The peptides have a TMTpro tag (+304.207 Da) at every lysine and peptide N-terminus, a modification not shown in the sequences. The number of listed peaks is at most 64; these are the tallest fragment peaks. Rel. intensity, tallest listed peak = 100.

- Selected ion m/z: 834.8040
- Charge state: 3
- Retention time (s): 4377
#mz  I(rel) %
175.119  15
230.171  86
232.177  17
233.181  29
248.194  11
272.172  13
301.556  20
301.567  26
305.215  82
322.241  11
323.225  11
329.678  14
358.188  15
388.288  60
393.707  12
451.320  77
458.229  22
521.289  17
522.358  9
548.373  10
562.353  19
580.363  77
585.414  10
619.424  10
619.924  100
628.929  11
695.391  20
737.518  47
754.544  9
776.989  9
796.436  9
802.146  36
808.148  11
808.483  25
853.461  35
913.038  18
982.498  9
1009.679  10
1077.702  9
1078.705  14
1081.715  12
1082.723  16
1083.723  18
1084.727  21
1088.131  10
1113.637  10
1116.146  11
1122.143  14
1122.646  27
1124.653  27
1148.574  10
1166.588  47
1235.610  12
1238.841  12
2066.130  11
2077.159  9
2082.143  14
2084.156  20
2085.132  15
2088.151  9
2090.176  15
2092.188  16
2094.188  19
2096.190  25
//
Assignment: KKS(ph)PSEGTDEK - high
Theoretical neutral mass: 2501.3885 Da
Error: +0.7 ppm
Matched intensity: 43%
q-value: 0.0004
Source protein: PH and SEC7 domain-containing protein 3 (Psd3, Q2PFD7)
Protein positions: 735-745
Measured neutral mass: 2501.390 Da
Order not fixed by the main ion series: P4-S5
Fragment assignments:
305.22 intact tag
451.32 y1
562.35 y2-H2O
580.36 y2
585.41 b2++
619.92 b3-H3PO4++
695.39 y3
737.52 b1
796.44 y4
802.15 parent-H3PO4+++
853.46 y5
913.04 b9-H3PO4++
982.50 y6
1148.57 y8-H2O
1166.59 y8
1235.61 y9-H3PO4
1238.84 b3-H3PO4

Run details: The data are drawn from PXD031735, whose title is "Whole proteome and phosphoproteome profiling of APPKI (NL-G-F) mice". The sample was prepared from Mus musculus. Sample details: material: brain. Proteins were subjected to digestion with trypsin. The fragmentation method was HCD, and the measurements were made on Q Exactive HF.